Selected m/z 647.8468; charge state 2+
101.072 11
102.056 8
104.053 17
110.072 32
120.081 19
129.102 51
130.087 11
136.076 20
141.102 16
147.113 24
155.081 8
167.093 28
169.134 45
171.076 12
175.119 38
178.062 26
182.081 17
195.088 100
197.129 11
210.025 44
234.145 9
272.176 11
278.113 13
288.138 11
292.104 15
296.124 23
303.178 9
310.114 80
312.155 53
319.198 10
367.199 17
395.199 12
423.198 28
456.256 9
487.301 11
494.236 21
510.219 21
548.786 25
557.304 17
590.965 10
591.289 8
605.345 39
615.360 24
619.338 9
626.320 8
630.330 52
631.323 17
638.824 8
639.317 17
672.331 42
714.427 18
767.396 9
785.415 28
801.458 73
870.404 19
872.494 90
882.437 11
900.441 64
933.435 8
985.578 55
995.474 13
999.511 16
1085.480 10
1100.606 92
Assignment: GHDLASVQALQR
P(correct): 0.99
Modified residues: none; Calculated monoisotopic mass: 1293.6789 Da; Precursor error: +0.1 ppm; Source protein: Spectrin alpha chain, non-erythrocytic 1 (SPTAN1, Q13813); Location: 1262-1273; Neutral mass: 1293.679 Da
Explained peaks: 195.088 -> b2, 1100.606 -> y10, 872.494 -> y8, 310.114 -> b3, 801.458 -> y7, 985.578 -> y9, 175.119 -> y1, 110.072 -> immonium H, 167.093 -> a2, 423.198 -> b4, 615.360 -> y5, 494.236 -> b5, 714.427 -> y6, 292.104 -> b3-H2O, 487.301 -> y4, 101.072 -> immonium Q, 619.338 -> y11^2, 303.178 -> y2

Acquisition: The sample was prepared from Homo sapiens. Conditions of this sample: material: lung tissue; clinical group: adjacent non-malignant lung tissue; method: nanoLC-MS/MS, Q Exactive Plus, data-dependent, label-free. Spectra were acquired by HCD fragmentation.